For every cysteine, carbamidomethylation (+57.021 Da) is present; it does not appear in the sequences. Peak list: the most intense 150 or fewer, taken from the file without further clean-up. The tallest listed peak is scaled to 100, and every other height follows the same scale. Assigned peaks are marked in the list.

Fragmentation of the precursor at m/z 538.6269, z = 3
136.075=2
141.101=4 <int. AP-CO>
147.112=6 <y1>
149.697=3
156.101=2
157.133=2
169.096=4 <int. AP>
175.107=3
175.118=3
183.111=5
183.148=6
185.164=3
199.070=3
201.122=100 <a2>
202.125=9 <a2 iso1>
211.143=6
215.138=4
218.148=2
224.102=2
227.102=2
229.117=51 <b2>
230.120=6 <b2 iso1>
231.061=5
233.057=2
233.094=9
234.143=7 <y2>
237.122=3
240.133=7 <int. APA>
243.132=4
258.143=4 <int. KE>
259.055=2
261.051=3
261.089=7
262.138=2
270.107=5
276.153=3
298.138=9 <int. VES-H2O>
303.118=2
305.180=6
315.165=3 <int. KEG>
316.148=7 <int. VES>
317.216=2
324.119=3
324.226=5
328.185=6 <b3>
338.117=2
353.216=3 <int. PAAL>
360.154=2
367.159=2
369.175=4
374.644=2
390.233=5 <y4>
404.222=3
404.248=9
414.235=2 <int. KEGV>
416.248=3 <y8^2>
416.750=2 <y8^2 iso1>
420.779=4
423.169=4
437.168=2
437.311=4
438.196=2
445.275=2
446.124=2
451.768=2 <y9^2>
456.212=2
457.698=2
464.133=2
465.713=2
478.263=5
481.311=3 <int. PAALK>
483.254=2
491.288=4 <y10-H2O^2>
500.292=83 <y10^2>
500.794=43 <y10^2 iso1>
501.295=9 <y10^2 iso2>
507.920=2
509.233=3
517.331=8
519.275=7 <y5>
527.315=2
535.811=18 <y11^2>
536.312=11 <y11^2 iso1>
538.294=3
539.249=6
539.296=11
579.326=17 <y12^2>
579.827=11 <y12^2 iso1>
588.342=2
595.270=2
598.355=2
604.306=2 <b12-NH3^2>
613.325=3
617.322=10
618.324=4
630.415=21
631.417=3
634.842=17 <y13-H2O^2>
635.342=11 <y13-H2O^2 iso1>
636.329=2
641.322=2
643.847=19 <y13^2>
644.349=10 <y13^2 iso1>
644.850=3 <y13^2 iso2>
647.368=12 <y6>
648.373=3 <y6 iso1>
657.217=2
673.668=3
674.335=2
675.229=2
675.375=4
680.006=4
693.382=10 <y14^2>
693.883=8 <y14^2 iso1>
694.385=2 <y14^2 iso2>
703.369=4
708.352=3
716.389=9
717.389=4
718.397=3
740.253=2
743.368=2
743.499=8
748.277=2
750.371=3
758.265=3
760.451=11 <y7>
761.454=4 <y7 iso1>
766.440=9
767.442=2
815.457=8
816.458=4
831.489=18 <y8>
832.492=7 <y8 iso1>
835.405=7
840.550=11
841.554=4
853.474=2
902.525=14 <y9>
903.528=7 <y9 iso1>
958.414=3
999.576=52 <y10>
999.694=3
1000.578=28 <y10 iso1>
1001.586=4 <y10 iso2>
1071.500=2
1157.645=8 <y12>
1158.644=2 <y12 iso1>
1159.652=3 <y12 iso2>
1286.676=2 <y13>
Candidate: DLVESAPAALKEGVSK
Chance of being right: 0.99
Next best: none in contention
Mods: none
Molecular formula: C70H120N18O25
Bond coverage: 13 of 15
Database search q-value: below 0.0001
Measured neutral mass: 1612.859 Da
Residues the ladder does not order: D1-L2, G13-V14

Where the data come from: The digesting enzyme was trypsin. The measurements used Orbitrap Fusion Lumos as the mass spectrometer and HCD for fragmentation.